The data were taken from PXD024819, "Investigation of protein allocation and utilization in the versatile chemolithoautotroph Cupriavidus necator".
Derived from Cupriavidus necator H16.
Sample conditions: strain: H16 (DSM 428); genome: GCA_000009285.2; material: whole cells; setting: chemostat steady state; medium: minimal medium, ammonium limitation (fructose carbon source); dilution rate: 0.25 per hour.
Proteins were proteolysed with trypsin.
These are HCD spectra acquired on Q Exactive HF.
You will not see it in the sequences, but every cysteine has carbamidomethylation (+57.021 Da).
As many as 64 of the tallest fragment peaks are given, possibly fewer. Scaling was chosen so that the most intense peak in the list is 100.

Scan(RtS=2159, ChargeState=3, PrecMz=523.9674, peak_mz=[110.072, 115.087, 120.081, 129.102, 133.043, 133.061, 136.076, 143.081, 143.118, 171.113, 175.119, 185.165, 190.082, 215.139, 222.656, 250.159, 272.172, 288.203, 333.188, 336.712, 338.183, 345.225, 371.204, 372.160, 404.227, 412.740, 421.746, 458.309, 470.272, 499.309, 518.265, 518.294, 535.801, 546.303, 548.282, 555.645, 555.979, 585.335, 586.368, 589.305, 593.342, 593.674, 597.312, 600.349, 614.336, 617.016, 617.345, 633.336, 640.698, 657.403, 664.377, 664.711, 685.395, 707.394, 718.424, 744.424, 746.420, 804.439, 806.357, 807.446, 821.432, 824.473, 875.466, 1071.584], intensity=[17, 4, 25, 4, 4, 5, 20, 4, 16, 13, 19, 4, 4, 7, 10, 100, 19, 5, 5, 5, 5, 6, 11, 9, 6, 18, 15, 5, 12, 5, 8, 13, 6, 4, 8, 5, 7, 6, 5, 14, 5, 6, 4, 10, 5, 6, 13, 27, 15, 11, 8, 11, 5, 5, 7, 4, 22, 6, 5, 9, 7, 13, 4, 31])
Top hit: RVDVYLPLDARPR (high, 99%)
Mods: none
Monoisotopic mass: 1568.8787 Da
Mass error: +1.1 ppm
Share of listed intensity explained: 54%
Backbone bonds with an ion: 9 of 12
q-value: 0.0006
Protein: Phosphatidylserine decarboxylase proenzyme (psd, Q0KCU1)
Organism: Cupriavidus necator
Precursor neutral mass: 1568.880 Da
Peptide ends: one end was not made by the enzyme
Assigned peaks: 175.119 [y(1)] | 272.172 [y(2)] | 499.309 [y(4)] | 250.159 [y(4)^2] | 614.336 [y(5)] | 824.473 [y(7)] | 412.740 [y(7)^2] | 600.349 [y(10)^2] | 707.394 [y(12)^2] | 371.204 [b(3)] | 470.272 [b(4)] | 633.336 [b(5)] | 746.420 [b(6)] | 1071.584 [b(9)] | 597.312 [y(5)-NH3] | 807.446 [y(7)-NH3] | 404.227 [y(7)-NH3^2] | 120.081 [b(2)-NH3^2] | 718.424 [a(6)] | 518.294 [precursor-NH3^3] | 136.076 [immonium Y]